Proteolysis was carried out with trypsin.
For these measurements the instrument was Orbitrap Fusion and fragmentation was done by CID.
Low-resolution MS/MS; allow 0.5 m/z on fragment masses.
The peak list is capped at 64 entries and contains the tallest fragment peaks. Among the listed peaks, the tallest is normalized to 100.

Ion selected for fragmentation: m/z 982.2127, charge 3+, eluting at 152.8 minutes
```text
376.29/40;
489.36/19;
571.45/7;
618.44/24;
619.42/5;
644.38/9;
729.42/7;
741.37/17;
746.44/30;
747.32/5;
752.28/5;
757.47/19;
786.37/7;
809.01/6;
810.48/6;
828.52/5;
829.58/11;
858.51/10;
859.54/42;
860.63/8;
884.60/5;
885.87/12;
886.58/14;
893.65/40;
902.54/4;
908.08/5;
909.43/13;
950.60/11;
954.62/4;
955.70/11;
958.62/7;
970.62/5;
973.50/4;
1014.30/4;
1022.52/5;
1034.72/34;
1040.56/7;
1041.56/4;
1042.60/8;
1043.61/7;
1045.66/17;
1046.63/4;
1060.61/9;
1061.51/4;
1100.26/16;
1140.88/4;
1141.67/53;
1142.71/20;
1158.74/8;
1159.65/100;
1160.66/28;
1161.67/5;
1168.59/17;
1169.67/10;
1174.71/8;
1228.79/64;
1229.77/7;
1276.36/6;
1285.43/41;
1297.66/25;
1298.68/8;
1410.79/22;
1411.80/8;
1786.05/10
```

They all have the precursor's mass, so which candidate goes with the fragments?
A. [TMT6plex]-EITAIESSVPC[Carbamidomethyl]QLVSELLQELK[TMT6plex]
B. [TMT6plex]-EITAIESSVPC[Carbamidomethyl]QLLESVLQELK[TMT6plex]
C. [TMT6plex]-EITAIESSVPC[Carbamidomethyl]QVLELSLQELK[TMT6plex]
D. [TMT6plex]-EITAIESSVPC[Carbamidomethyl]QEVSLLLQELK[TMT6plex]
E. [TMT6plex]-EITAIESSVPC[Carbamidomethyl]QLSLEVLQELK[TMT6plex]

B, [TMT6plex]-EITAIESSVPC[Carbamidomethyl]QLLESVLQELK[TMT6plex].

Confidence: 0.99
Marked peaks: {"y(1)": 376.29, "y(2)": 489.36, "y(3)": 618.44, "y(4)": 746.44, "y(5)": 859.54, "y(6)": 958.62, "y(7)": 1045.66, "y(8)": 1174.71, "y(13)": 1786.05, "y(13)²⁺": 893.65, "b(4)": 644.38, "b(5)": 757.47, "b(6)": 886.58, "b(7)": 973.50, "b(8)": 1060.61, "b(9)": 1159.65, "b(13)²⁺": 829.58, "b(14)²⁺": 885.87, "b(15)²⁺": 950.60, "b(18)²⁺": 1100.26, "b(20)²⁺": 1228.79, "b(21)²⁺": 1285.43, "y(13)-H2O²⁺": 884.60, "b(8)-H2O": 1042.60, "b(9)-H2O": 1141.67, "b(17)-H2O²⁺": 1034.72, "b(21)-H2O²⁺": 1276.36, "a(6)": 858.51, "y(3)+i": 619.42, "y(4)+i": 747.32, "y(5)+i": 860.63, "y(7)+i": 1046.63, "b(8)+i": 1061.51, "b(9)-H2O+i": 1142.71, "b(9)+i": 1160.66}